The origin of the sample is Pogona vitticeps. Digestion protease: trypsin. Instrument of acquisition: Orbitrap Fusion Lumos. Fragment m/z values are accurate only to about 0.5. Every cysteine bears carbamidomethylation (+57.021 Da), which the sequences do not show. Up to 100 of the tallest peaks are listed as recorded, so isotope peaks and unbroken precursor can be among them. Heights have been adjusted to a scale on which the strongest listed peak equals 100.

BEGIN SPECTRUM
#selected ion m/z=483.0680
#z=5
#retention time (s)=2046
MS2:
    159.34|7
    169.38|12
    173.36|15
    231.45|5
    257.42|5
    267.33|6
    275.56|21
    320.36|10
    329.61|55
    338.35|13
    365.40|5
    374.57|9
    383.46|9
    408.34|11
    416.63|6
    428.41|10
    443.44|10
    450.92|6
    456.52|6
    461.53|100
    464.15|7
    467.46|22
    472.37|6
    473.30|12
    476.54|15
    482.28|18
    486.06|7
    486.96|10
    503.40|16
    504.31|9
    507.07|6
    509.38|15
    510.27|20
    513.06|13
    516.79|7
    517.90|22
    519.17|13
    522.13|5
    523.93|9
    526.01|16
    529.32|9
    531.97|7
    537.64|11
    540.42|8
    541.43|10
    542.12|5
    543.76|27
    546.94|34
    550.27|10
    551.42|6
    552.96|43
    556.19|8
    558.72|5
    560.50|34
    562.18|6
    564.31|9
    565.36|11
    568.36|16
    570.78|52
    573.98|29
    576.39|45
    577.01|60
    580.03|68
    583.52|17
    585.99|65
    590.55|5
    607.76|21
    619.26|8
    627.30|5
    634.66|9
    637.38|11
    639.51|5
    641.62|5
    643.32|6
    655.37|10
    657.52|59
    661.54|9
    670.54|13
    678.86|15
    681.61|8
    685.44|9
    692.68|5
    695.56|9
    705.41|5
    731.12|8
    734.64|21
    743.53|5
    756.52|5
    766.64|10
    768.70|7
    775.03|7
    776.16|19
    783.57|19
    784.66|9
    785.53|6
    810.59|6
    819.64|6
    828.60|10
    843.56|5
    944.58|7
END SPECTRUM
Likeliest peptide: SLHETSKPAVDSSKTSVPVSVKK
Estimated probability: 0.99
Alternative assignments: none in contention
PTMs: none
Molecular formula: C104H179N29O36
Calculated mass: 2410.3068 Da
Precursor mass error: -1.3 ppm
Share of listed intensity explained: 42%
Cleavages seen: 16 of 22
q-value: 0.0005
Protein: Ankyrin-3 isoform X1 (ANK3, A0ABM5G0R0)
Location: 4283-4305
Measured neutral mass: 2410.304 Da
Annotated peaks: 374.57 [y3], 461.53 [y4], 560.50 [y5], 657.52 [y6], 329.61 [y6²⁺], 756.52 [y7], 843.56 [y8], 944.58 [y9], 681.61 [y13²⁺], 731.12 [y14²⁺], 338.35 [b3], 467.46 [b4], 568.36 [b5], 655.37 [b6], 783.57 [b7], 476.54 [b9²⁺], 526.01 [b10²⁺], 583.52 [b11²⁺], 670.54 [b13²⁺], 734.64 [b14²⁺], 828.60 [b16²⁺], 552.96 [b16³⁺], 585.99 [b17³⁺], 443.44 [y4-H2O], 320.36 [b3-H2O], 637.38 [b6-H2O], 173.36 [a2], 766.64 [y15²⁺ or b7-NH3], 784.66 [b7 M+1]